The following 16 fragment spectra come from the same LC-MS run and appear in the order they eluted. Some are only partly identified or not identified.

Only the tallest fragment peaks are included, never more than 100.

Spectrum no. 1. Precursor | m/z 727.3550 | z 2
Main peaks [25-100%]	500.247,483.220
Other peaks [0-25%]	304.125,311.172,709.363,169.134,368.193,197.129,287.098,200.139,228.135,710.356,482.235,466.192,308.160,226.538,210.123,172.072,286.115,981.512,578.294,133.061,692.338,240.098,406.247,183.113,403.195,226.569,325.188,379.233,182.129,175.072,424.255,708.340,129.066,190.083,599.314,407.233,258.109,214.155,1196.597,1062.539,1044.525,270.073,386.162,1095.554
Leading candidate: EQTNPRPPAAQSSA, fairly confident
Calculated mass: 1452.6957 Da
Error: -0.2 ppm
Neutral mass: 1452.695 Da
Residues whose order the peaks leave open: E1-Q2, P5-A10, Q11-A14
Fragment annotation:
- 240.098: b2-H2O
- 258.109: b2
- 708.340: b6-H2O
- 981.512: y10
- 1044.525: b10-H2O
- 1062.539: b10
- 1095.554: y11
- 1196.597: y12

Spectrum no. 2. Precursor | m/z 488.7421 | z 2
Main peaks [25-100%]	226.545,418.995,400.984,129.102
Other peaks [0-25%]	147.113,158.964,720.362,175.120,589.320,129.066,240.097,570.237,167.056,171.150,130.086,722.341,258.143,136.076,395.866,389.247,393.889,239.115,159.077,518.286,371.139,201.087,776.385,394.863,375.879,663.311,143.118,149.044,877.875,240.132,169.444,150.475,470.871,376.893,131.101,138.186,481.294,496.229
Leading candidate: QQMAELEK, confident
Calculated mass: 975.4695 Da
Error: +0.1 ppm
Neutral mass: 975.470 Da
Residues whose order the peaks leave open: E5-E7
Fragment annotation:
- 129.102: y1-H2O
- 130.086: y1-NH3
- 147.113: y1
- 239.115: b2-H2O
- 240.097: b2-NH3
- 258.143: y2-H2O
- 371.139: b3-NH3
- 518.286: y4
- 570.237: b5-H2O
- 589.320: y5
- 720.362: y6

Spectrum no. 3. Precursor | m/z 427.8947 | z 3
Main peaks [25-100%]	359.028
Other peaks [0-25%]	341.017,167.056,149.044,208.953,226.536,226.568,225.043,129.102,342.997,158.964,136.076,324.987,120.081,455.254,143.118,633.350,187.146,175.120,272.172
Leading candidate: DGTVYLKTEGAK, tentative
Neutral mass: 1280.662 Da
Fragment annotation:
- 129.102: y1-H2O
- 136.076: imm. Y
- 455.254: y8(2+)
- 633.350: y6

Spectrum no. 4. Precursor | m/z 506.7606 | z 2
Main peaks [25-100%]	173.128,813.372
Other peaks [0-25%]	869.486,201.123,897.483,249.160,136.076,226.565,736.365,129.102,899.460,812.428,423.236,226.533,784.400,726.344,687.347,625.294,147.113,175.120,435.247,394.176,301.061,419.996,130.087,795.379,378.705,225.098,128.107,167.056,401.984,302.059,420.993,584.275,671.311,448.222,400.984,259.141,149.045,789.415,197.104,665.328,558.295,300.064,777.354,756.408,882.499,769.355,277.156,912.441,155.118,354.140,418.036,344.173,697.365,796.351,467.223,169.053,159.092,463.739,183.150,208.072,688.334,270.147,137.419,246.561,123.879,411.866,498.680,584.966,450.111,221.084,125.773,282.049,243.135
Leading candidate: YIAGTLC(+57.02)SK, fairly confident
Calculated mass: 1011.5059 Da
Error: +0.7 ppm
Neutral mass: 1011.507 Da
Residues whose order the peaks leave open: Y1-I2, G4-L6, C7-S8
Fragment annotation:
- 129.102: y1-H2O
- 130.087: y1-NH3
- 136.076: imm. Y
- 147.113: y1
- 249.160: a2
- 259.141: b2-H2O
- 277.156: b2
- 394.176: y3
- 665.328: y6
- 736.365: y7
Likely interfering peptide: TVSTSDFTR (2+), giving y1 175.120, b2 201.123, y3 423.236, y5 625.294, y6 726.344, y7 813.372, y8 912.441

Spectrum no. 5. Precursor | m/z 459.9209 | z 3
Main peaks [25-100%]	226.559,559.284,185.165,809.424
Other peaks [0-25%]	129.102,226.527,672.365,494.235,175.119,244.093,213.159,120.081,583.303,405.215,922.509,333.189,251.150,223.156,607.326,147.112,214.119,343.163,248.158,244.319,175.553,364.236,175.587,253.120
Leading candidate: LVNEIHIPEGTR, confident
Calculated mass: 1376.7412 Da
Error: -0.2 ppm
Neutral mass: 1376.741 Da
Residues whose order the peaks leave open: L1-V2, N3-E4, P8-E9, G10-T11
Fragment annotation:
- 175.119: y1
- 185.165: a2
- 213.159: b2
- 214.119: internal-VN
- 223.156: internal-IH-CO
- 244.093: internal-NE
- 251.150: internal-IH
- 333.189: y3
- 343.163: internal-VNE
- 364.236: internal-IHI
- 405.215: y7(2+)
- 494.235: internal-NEIH
- 559.284: y5
- 583.303: y10(2+)
- 672.365: y6
- 809.424: y7
- 922.509: y8

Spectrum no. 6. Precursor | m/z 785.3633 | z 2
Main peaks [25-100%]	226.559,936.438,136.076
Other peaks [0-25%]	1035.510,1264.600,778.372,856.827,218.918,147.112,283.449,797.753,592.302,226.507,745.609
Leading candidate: AAYDNVGTWSQTEK, fairly confident
Calculated mass: 1568.7107 Da
Error: +0.9 ppm
Neutral mass: 1568.712 Da
Residues whose order the peaks leave open: A1-Y3, D4-N5, G7-T8, S10-E13
Fragment annotation:
- 136.076: imm. Y
- 147.112: y1
- 592.302: y5
- 778.372: y6
- 936.438: y8
- 1035.510: y9
- 1264.600: y11

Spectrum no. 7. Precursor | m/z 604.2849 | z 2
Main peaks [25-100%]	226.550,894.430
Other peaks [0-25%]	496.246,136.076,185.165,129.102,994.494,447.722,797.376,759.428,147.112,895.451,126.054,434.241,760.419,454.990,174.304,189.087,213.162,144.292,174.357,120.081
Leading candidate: ESPPFSETWK, confident
Calculated mass: 1206.5557 Da
Error: -0.4 ppm
Neutral mass: 1206.555 Da
Residues whose order the peaks leave open: E1-S2, F5-E7, T8-W9
Fragment annotation:
- 120.081: imm. F
- 129.102: y1-H2O
- 147.112: y1
- 189.087: a2
- 434.241: y3
- 447.722: y7(2+)
- 496.246: y8(2+)
- 797.376: y6
- 894.430: y7

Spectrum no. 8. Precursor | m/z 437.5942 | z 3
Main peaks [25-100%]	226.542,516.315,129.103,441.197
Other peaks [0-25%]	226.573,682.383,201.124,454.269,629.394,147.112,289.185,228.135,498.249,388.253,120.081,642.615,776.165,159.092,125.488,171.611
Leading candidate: KLPDIDLGAVAAK, confident
Calculated mass: 1309.7606 Da
Error: +0.2 ppm
Neutral mass: 1309.761 Da
Residues whose order the peaks leave open: K1-D4, I5-D6, G8-A9
Fragment annotation:
- 129.103: y1-H2O
- 147.112: y1
- 201.124: y2-NH3
- 228.135: internal-GAV
- 289.185: y3
- 388.253: y4
- 441.197: internal-PDID
- 454.269: b4
- 516.315: y6
- 629.394: y7
- 682.383: b6

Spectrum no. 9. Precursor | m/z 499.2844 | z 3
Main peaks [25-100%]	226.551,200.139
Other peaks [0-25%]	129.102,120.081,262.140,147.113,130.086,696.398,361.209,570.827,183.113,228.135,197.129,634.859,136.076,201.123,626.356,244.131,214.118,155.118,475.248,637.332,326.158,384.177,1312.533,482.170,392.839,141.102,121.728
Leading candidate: NLQWRPIINVDK, confident
Calculated mass: 1494.8307 Da
Error: +0.4 ppm
Neutral mass: 1494.831 Da
Residues whose order the peaks leave open: N1-L2, W4-I8
Fragment annotation:
- 129.102: y1-H2O
- 130.086: y1-NH3
- 147.113: y1
- 200.139: a2
- 228.135: b2
- 244.131: y2-H2O
- 262.140: y2
- 361.209: y3
- 475.248: y4
- 570.827: y9(2+)
- 634.859: y10(2+)

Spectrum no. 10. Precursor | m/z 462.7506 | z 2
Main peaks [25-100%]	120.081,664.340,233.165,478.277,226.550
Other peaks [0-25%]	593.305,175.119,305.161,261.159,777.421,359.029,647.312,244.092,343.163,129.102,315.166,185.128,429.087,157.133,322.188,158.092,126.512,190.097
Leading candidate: FIADGVFR, confident
Calculated mass: 923.4865 Da
Error: +0.2 ppm
Neutral mass: 923.487 Da
Residues whose order the peaks leave open: G5-V6
Fragment annotation:
- 120.081: imm. F
- 157.133: internal-IA-CO
- 158.092: y1-NH3
- 175.119: y1
- 185.128: internal-IA
- 233.165: a2
- 244.092: internal-ADG
- 261.159: b2
- 305.161: y2-NH3
- 322.188: y2
- 343.163: internal-ADGV
- 478.277: y4
- 593.305: y5
- 647.312: y6-NH3
- 664.340: y6
- 777.421: y7

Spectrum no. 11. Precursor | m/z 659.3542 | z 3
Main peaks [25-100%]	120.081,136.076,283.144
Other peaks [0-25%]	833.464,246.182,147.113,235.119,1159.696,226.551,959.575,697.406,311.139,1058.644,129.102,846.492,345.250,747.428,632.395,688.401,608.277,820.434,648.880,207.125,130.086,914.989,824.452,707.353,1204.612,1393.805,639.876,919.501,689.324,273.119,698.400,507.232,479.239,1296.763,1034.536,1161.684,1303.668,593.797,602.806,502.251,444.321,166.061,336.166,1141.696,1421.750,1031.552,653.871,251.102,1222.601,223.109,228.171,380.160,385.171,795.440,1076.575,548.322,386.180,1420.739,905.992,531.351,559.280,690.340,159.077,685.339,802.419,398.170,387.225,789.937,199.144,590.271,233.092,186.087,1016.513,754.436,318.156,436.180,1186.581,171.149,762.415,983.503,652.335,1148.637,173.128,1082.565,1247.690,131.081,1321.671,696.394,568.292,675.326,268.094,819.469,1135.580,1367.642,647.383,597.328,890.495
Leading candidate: FYSANPHTVLVDTSVVVK, confident
Calculated mass: 1975.0415 Da
Error: -0.4 ppm
Neutral mass: 1975.041 Da
Residues whose order the peaks leave open: none
Fragment annotation:
- 120.081: imm. F
- 129.102: y1-H2O
- 130.086: y1-NH3
- 131.081: internal-SA-CO
- 136.076: imm. Y
- 147.113: y1
- 159.077: internal-SA
- 171.149: internal-VV-CO
- 173.128: y3(2+)
- 186.087: internal-AN
- 199.144: internal-VV
- 207.125: internal-PH-CO
- 223.109: internal-YS-CO
- 228.171: y2-H2O
- 233.092: internal-YS-H2O
- 235.119: internal-PH
- 246.182: y2
- 251.102: internal-YS
- 273.119: internal-SAN
- 283.144: a2
- 311.139: b2
- 318.156: internal-PHT-H2O
- 336.166: internal-PHT
- 345.250: y3
- 380.160: b3-H2O
- 387.225: internal-TSVV
- 398.170: b3
- 436.180: internal-YSAN
- 444.321: y4
- 531.351: y5
- 548.322: internal-PHTVL
- 632.395: y6
- 639.876: y12-H2O(2+)
- 647.383: internal-PHTVLV
- 648.880: y12(2+)
- 688.401: y13-H2O(2+)
- 697.406: y13(2+)
- 747.428: y7
- 754.436: y14(2+)
- 789.937: y15(2+)
- 824.452: y16-H2O(2+)
- 833.464: y16(2+)
- 846.492: y8
- 905.992: y17-H2O(2+)
- 914.989: y17(2+)
- 959.575: y9
- 1058.644: y10
- 1141.696: y11-H2O
- 1159.696: y11
- 1296.763: y12
- 1393.805: y13

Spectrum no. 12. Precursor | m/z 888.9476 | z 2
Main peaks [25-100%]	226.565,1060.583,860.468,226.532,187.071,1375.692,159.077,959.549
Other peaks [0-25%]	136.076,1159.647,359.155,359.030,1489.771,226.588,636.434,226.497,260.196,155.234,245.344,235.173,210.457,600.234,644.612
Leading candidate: DATNDTVTVESAEAILK, fairly confident
Calculated mass: 1775.8789 Da
Error: +1.0 ppm
Neutral mass: 1775.881 Da
Residues whose order the peaks leave open: D1-A2, N4-T6, E10-I15, L16-K17
Fragment annotation:
- 159.077: a2
- 187.071: b2
- 260.196: y2
- 359.155: internal-SAEA
- 600.234: b6-H2O
- 860.468: y8
- 959.549: y9
- 1060.583: y10
- 1159.647: y11
- 1489.771: y14

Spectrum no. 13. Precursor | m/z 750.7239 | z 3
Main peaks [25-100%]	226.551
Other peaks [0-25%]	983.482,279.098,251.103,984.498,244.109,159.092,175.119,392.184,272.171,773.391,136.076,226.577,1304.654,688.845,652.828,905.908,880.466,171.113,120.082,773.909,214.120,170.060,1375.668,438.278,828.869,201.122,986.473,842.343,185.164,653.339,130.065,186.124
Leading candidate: DYLVTIGIAPSHPSTGFGYVR, fairly confident
Calculated mass: 2249.1481 Da
Error: +0.8 ppm
Neutral mass: 2249.150 Da
Residues whose order the peaks leave open: D1-Y2, T5-I6, G7-I8, P10-H12, P13-V20
Fragment annotation:
- 120.082: imm. F
- 136.076: imm. Y
- 175.119: y1
- 251.103: a2
- 279.098: b2
- 392.184: b3
- 652.828: y12(2+)
- 773.391: y15(2+)
- 880.466: y17(2+)
- 983.482: y9
- 1304.654: y12
- 1375.668: y13

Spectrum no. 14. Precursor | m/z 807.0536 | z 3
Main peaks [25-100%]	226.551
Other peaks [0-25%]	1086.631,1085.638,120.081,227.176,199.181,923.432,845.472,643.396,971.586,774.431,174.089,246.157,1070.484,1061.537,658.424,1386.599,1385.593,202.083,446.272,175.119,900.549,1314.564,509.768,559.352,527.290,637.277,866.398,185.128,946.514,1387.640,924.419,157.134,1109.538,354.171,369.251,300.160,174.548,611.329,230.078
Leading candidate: NSPFAGDHVAAGSFDTAMQLLNR, fairly confident
Calculated mass: 2418.1386 Da
Error: +0.1 ppm
Neutral mass: 2418.139 Da
Residues whose order the peaks leave open: N1-S2, P3-G6, D7-F14, Q19-N22
Fragment annotation:
- 120.081: imm. F
- 174.089: a2
- 175.119: y1
- 202.083: b2
- 643.396: y5
- 774.431: y6
- 845.472: y7
- 923.432: y17(2+)
- 946.514: y8
- 1061.537: y9
- 1109.538: y21(2+)
Likely interfering peptide: LADNLNAEIVLGTIR (2+), giving b2 185.128, y4 446.272, y6 658.424, y8 900.549, y9 971.586, y10 1085.638

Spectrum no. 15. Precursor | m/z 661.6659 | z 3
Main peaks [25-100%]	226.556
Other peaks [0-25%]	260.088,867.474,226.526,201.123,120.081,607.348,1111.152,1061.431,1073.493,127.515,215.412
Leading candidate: SGDLSAEITQNPYTIAFR, tentative
Neutral mass: 1981.976 Da
Fragment annotation:
- 120.081: imm. F
- 260.088: b3
- 607.348: y5
- 867.474: y7

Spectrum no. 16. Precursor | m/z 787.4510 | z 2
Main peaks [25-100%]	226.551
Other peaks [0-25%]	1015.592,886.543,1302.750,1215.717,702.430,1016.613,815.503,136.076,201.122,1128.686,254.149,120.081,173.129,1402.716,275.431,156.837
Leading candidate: LSASSIEAIAFIVPR, confident
Calculated mass: 1572.8875 Da
Error: -0.1 ppm
Neutral mass: 1572.887 Da
Residues whose order the peaks leave open: L1-S2, A3-S4, A10-V13, P14-R15
Fragment annotation:
- 120.081: imm. F
- 173.129: a2
- 201.122: b2
- 254.149: b3-H2O
- 702.430: y6
- 815.503: y7
- 886.543: y8
- 1015.592: y9
- 1128.686: y10
- 1215.717: y11
- 1302.750: b13

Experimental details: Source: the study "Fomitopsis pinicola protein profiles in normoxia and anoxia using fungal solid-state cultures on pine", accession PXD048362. The sample was prepared from Fomitopsis pinicola. The protease used was trypsin. Instrument used: Orbitrap Exploris 480.